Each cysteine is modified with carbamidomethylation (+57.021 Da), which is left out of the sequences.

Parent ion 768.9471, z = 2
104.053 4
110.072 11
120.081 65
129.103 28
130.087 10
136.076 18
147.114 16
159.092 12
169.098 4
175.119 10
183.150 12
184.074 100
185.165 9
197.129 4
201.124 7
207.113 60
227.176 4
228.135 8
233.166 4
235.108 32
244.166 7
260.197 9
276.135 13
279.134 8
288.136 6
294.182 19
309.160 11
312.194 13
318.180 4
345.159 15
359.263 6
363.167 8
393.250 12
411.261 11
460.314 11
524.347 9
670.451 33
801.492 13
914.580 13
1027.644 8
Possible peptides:
#1 SFAGFILMPLTVLK	99%
Intensity explained: 63%
Precursor neutral mass: 1535.880 Da
Order taken from the database: S1-F2, A3-G4, F5-I6, P9-L10
Annotated peaks: 104.053 (imm M), 120.081 (imm F), 129.103 (y1-H2O), 130.087 (y1-NH3), 147.114 (y1), 201.124 (internal TV), 207.113 (a2), 227.176 (internal IL), 235.108 (b2), 260.197 (y2), 276.135 (internal FAG), 288.136 (b3-H2O), 294.182 (internal PLT-H2O), 312.194 (internal PLT), 318.180 (internal GFI), 345.159 (b4-H2O), 359.263 (y3), 363.167 (b4), 411.261 (internal PLTV), 460.314 (y4), 524.347 (internal PLTVL), 670.451 (y6), 801.492 (y7), 914.580 (y8)

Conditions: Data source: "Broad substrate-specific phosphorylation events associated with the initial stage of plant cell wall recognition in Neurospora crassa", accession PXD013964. Source species: Neurospora crassa. Recorded for this sample: strain: FGSC 2489; genotype: wild type; medium: Vogel's salts, pre-grown on 2% sucrose; treatment: D-xylose; dose: 2 mM; time: 2 minute. Digested with trypsin. Acquisition was done on Q Exactive.